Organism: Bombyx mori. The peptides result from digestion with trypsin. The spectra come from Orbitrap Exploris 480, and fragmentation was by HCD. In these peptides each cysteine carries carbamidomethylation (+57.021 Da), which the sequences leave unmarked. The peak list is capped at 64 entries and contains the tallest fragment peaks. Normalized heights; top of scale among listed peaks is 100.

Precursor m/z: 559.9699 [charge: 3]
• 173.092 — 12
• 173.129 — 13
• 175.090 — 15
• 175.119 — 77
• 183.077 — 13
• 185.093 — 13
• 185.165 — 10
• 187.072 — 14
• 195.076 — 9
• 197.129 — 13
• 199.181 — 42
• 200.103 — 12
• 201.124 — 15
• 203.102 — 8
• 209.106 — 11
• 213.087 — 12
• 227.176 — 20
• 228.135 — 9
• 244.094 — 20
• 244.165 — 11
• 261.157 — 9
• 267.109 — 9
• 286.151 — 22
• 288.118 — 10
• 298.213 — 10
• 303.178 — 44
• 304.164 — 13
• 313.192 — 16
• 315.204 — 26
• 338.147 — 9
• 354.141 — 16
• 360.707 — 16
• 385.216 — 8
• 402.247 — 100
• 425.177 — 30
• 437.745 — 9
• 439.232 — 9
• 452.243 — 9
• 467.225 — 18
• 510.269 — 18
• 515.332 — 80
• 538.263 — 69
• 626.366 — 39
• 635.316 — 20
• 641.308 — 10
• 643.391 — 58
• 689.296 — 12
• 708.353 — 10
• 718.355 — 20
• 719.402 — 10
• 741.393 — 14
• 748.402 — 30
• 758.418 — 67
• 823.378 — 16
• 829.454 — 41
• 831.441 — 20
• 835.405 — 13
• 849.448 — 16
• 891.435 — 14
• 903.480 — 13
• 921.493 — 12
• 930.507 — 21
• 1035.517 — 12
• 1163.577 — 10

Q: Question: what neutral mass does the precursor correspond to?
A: Mass (neutral) 1676.888 Da, computed as (m/z − 1.00728) × 3.

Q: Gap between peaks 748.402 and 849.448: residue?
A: It works out to 101.046, which fits threonine (T) (residue mass 101.048).

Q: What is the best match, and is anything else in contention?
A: ISEHAPLTADQLVQR
P(correct): 0.99
Other candidates: -

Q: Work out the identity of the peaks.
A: {"175.119": "y(1) +R", "303.178": "y(2) +Q", "402.247": "y(3) +V", "515.332": "y(4) +L", "643.391": "y(5) +Q", "758.418": "y(6) +D", "829.454": "y(7) +A", "930.507": "y(8) +T", "201.124": "b(2) +IS", "467.225": "b(4) +EH", "538.263": "b(5) +A", "635.316": "b(6) +P", "748.402": "b(7) +L", "849.448": "b(8) +T", "1035.517": "b(10) +AD", "1163.577": "b(11) +Q", "286.151": "y(2)-NH3", "385.216": "y(3)-NH3", "626.366": "y(5)-NH3", "741.393": "y(6)-NH3", "831.441": "b(8)-H2O", "173.129": "a(2)", "439.232": "a(4)", "510.269": "a(5)", "173.092": "int(TA)", "187.072": "int(AD)", "209.106": "int(HA)", "228.135": "int(VQ)", "244.094": "int(DQ)", "267.109": "int(EH)", "288.118": "int(TAD)", "338.147": "int(EHA)", "354.141": "int(SEH)", "425.177": "int(SEHA)"}